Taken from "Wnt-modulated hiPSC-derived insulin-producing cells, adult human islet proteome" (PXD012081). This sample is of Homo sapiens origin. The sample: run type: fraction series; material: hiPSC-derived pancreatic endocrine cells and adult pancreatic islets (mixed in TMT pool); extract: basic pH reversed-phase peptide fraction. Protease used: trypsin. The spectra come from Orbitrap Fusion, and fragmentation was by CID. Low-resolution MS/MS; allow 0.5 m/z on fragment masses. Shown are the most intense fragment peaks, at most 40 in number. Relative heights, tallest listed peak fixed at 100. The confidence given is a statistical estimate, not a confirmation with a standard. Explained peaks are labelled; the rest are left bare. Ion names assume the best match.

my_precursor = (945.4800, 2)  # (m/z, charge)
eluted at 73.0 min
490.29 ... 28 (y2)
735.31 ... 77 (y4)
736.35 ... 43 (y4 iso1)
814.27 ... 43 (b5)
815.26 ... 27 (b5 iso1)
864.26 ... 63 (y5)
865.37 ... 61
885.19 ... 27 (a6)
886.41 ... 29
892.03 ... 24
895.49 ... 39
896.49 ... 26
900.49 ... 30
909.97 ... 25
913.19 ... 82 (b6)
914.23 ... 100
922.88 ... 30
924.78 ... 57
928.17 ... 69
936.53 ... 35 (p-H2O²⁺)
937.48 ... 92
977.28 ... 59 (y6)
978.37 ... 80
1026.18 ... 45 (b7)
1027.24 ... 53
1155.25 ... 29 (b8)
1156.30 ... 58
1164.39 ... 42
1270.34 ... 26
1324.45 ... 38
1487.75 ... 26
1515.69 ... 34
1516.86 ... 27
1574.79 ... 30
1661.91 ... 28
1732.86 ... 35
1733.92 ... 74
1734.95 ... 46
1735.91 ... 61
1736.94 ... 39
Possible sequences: {"[TMT6plex]-SSYC[Carbamidomethyl]SVIENMNK[TMT6plex]": "90%"}
Intensity explained: 30%
Bond coverage: 5 of 11
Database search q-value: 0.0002
Protein: Ankycorbin (RAI14, Q9P0K7)
Location: 581-592
Order not fixed by the main ion series: S1-S5, N9-M10, N11-K12